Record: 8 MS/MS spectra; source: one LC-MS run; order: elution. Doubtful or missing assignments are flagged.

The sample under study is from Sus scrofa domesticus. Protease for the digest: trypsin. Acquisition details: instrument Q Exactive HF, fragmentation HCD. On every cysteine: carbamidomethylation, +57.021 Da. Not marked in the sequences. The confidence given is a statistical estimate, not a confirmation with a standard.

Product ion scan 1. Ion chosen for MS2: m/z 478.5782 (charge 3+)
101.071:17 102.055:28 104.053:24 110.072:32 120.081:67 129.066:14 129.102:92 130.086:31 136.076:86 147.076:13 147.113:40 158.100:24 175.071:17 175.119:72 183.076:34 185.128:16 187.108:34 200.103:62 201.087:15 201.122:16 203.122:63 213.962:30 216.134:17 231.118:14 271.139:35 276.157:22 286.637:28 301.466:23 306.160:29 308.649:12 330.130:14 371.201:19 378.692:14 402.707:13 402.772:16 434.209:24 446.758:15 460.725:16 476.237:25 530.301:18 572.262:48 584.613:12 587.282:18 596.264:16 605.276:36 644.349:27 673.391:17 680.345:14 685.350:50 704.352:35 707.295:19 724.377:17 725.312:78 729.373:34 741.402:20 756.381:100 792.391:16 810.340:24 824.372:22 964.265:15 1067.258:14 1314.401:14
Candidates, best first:
#1 SSSKEPLVEEAEK with an M+1 precursor 90%
Modifications: none
Monoisotopic mass: 1431.7093 Da
Neutral mass: 1432.713 Da (M+1 peak)
Annotated peaks: 147.113 y1 | 276.157 y2 | 476.237 y4 | 605.276 y5 | 704.352 y6 | 175.071 b2 | 308.649 b6++ | 729.373 b7 | 129.102 y1-H2O | 130.086 y1-NH3 | 147.076 a2 | 102.055 Imm-E

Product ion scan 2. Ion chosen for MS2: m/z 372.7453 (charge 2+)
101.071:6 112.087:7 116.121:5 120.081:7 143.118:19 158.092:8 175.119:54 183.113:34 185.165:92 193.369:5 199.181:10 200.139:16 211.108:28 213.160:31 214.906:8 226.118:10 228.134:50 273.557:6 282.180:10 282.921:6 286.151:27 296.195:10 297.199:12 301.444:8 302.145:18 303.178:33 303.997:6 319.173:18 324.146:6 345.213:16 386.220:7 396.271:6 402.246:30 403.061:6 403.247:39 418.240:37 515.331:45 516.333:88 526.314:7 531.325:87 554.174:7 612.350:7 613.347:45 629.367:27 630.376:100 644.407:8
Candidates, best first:
#1 VIIVGSR with an M+1 precursor 98%
Modifications: none
Monoisotopic mass: 742.4701 Da
Species: Sus scrofa
Neutral mass: 743.476 Da (M+1 peak)
Annotated peaks: 175.119 y1 | 319.173 y3 | 418.240 y4 | 531.325 y5 | 644.407 y6 | 213.160 b2 | 158.092 y1-NH3 | 302.145 y3-NH3 | 185.165 a2 | 112.087 Imm-R-NH3

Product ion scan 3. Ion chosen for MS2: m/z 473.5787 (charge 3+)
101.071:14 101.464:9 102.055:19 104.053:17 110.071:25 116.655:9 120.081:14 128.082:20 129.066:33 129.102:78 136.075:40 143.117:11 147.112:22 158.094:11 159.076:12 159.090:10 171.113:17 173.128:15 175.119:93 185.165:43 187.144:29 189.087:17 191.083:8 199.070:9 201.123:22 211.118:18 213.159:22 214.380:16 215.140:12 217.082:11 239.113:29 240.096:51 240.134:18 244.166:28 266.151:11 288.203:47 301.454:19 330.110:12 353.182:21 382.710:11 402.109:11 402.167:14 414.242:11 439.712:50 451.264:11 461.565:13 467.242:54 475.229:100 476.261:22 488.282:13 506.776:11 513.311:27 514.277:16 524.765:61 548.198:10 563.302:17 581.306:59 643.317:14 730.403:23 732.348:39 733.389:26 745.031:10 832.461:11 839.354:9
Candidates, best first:
#1 QQLVASMEEARR with an M+1 precursor 99%
Modifications: none
Monoisotopic mass: 1416.7143 Da
Neutral mass: 1417.714 Da (M+1 peak)
Annotated peaks: 175.119 y1 | 266.151 y4++ | 439.712 y7++ | 475.229 y8++ | 524.765 y9++ | 581.306 y10++ | 158.094 y1-NH3 | 514.277 y4-NH3 | 643.317 y5-NH3 | 239.113 b2-H2O | 240.096 b2-NH3 | 353.182 b3-NH3 | 451.264 b4-H2O | 101.071 a1 | 467.242 parent-H2O+++ | 102.055 Imm-E | 104.053 Imm-M

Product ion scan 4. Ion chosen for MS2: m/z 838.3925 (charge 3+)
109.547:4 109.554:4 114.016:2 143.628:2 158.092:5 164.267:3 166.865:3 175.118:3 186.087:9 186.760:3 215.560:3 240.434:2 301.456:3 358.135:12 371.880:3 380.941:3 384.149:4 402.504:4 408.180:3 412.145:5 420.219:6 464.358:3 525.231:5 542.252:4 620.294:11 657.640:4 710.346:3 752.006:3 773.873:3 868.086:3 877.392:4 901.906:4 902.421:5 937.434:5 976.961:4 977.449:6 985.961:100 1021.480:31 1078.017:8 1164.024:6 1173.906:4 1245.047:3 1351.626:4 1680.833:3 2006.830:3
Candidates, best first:
#1 NAGDLAPAGGAASARPEEAADAESGTR with an M+1 precursor 90%
Modifications: none
Monoisotopic mass: 2511.1586 Da
Neutral mass: 2512.156 Da (M+1 peak)
Annotated peaks: 175.118 y1 | 420.219 y4 | 620.294 y6 | 877.392 y9 | 901.906 y19++ | 937.434 y20++ | 985.961 y21++ | 1021.480 y22++ | 1078.017 y23++ | 1164.024 y25++ | 186.087 b2 | 358.135 b4 | 542.252 b6 | 710.346 b8 | 976.961 y21-H2O++ | 977.449 y21-NH3++ | 525.231 b6-NH3 | 158.092 a2

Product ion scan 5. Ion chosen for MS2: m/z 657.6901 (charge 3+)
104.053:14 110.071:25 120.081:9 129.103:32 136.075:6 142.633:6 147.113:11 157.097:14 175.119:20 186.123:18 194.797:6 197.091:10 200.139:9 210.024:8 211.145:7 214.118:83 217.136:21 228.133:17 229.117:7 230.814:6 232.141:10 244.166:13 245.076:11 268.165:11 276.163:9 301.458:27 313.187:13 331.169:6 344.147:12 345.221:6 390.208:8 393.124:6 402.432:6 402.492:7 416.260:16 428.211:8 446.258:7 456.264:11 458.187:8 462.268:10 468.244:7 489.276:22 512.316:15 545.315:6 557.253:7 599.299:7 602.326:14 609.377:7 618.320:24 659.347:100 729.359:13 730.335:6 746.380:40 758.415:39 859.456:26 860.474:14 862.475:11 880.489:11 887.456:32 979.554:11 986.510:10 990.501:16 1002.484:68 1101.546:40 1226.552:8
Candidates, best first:
#1 GVNKLPPSSVMIQEVNTR with an M+2 precursor 99%
Modifications: none
Monoisotopic mass: 1968.0462 Da
Neutral mass: 1970.048 Da (M+2 peak)
Annotated peaks: 175.119 y1 | 276.163 y2 | 390.208 y3 | 489.276 y4 | 618.320 y5 | 746.380 y6 | 859.456 y7 | 990.501 y8 | 157.097 b2 | 512.316 b5 | 609.377 b6 | 880.489 b9 | 979.554 b10 | 729.359 y6-NH3 | 862.475 b9-H2O | 129.103 a2 | 468.244 int PPSSV | 104.053 Imm-M

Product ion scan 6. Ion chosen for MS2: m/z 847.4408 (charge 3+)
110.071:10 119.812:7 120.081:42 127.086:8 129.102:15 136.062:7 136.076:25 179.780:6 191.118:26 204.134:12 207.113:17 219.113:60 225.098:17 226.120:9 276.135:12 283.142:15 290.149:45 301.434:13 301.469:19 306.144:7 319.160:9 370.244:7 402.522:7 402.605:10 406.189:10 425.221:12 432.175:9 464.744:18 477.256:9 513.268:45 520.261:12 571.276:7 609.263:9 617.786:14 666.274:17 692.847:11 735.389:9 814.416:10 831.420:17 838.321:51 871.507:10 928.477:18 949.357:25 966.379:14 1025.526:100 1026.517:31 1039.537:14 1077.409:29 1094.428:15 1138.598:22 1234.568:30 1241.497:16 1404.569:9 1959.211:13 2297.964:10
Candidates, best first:
#1 (+43.01)-AKGQTREPQVYTLPPPTEELSR 35%
Neutral mass: 2539.301 Da
Annotated peaks: 831.420 y7 | 928.477 y8 | 464.744 y8++ | 1025.526 y9 | 513.268 y9++ | 814.416 b7 | 1039.537 b9 | 520.261 b9++ | 1138.598 b10 | 226.120 b2-NH3 | 283.142 b3-NH3 | 692.847 b12-H2O++ | 136.076 Imm-Y

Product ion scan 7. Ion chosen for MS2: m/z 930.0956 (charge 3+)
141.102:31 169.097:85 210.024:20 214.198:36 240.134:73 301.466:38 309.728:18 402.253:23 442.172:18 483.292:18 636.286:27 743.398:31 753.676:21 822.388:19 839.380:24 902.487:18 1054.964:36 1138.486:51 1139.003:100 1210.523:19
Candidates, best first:
#1 TGLPAAPATDEGLTSGHSDWSVGSEESK with an M+2 precursor 60%
Neutral mass: 2787.265 Da (M+2 peak)
Annotated peaks: 636.286 y6 | 822.388 y8 | 1210.523 y11 | 1138.486 y22++ | 1139.003 b24-H2O++ | 240.134 int PAA

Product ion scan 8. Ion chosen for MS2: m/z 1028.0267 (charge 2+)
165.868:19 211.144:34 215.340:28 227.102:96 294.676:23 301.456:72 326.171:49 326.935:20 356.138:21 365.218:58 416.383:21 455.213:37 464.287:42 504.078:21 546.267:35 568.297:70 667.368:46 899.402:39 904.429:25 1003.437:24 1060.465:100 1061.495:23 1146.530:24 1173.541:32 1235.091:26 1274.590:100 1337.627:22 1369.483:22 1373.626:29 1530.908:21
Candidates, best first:
#1 IPEVELVTLGAQEEGGAEGR with an M+1 precursor 90%
Modifications: none
Monoisotopic mass: 2053.0328 Da
Neutral mass: 2054.039 Da (M+1 peak)
Annotated peaks: 546.267 y6 | 1003.437 y10 | 1060.465 y11 | 1173.541 y12 | 1274.590 y13 | 211.144 b2 | 568.297 b5 | 326.171 int PEV | 455.213 int PEVE | 667.368 int PEVELV